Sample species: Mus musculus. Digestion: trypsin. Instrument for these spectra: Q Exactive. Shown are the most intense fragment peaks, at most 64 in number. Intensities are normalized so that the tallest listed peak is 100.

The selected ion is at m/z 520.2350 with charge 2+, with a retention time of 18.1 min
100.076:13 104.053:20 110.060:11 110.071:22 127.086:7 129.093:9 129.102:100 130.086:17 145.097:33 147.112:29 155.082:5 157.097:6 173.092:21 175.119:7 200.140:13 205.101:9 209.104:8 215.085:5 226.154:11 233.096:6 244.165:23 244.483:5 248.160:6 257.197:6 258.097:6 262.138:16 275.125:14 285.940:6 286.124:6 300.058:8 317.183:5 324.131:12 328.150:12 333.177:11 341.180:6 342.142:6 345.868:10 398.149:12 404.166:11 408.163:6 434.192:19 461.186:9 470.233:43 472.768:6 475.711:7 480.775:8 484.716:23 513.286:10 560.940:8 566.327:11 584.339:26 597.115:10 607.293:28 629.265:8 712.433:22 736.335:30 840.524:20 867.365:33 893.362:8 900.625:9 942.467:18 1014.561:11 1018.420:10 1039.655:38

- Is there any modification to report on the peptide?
  Nope.

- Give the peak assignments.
  y1 +K	147.11
y2 +D	262.14
y3 +A	333.18
y4 +H	470.23
y5 +H	607.29
y6 +E	736.34
y7 +M	867.37
y7²⁺	434.19
y8²⁺ +T	484.72
b2 +AT	173.09
b8	893.36
y1-H2O	129.10
y1-NH3	130.09
y8-H2O²⁺	475.71
b2-H2O	155.08
b3-H2O	286.12
a2	145.10
internal HAD	324.13
internal MEH	398.15
internal EHH	404.17
internal HHAD	461.19
immonium M	104.05
immonium H	110.07

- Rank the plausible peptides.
  1. ATMEHHADK - secure, 99%

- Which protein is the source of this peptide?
  [Pyruvate dehydrogenase (acetyl-transferring)] kinase isozyme 1, mitochondrial (Pdk1, Q8BFP9), residues 285 to 293.

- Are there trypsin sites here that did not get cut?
  Zero.

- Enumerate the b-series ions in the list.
  b2 and b8.